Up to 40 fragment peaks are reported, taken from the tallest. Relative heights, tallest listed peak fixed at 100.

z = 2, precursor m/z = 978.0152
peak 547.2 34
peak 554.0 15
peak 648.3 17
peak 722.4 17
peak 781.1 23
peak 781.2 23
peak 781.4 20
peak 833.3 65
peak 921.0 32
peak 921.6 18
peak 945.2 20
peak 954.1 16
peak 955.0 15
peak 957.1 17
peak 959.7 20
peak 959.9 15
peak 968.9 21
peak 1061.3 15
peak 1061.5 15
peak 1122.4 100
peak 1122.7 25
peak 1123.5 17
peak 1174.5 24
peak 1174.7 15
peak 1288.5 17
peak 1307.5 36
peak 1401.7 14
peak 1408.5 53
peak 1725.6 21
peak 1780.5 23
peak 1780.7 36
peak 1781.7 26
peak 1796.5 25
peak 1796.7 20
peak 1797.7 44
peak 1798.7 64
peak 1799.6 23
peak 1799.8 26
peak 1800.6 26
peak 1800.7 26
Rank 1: [TMTpro]-K[Glutaryl]TGQPMINLYTDR (confidence 90%)
Modified residues: a TMTpro tag on the N-terminus and glutarylation on K1
Monoisotopic mass: 1954.0155 Da
Error: +0.2 ppm
Backbone bonds with an ion: 8 of 12
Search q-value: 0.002
Protein: RNA-binding protein FUS (FUS, P35637)
Protein positions: 316-328
Precursor neutral mass: 1954.016 Da
Residues the ladder does not order: G3-Q4, P5-M6, Y10-D12
Fragment matches:
1122.4 → y9
833.3 → b4
1408.5 → y12
1307.5 → y11
1780.7 → b12
547.2 → b1
1781.7 → b12 M+1
1174.5 → b7
781.2 → y6
968.9 → precursor-H2O++
1288.5 → b8
648.3 → b2
1061.5 → b6
554.0 → y4
1401.7 → b9

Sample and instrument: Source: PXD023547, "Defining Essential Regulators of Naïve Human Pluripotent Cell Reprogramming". Organism(s): Homo sapiens. Experimental condition: material: pluripotent stem cell chromatin; extract: anti-PCGF3+5 chromatin immunoprecipitation (RIME). The digest was prepared with trypsin. Precursors were fragmented using CID; instrument: Orbitrap Fusion Lumos. Low-resolution MS/MS; allow 0.5 m/z on fragment masses.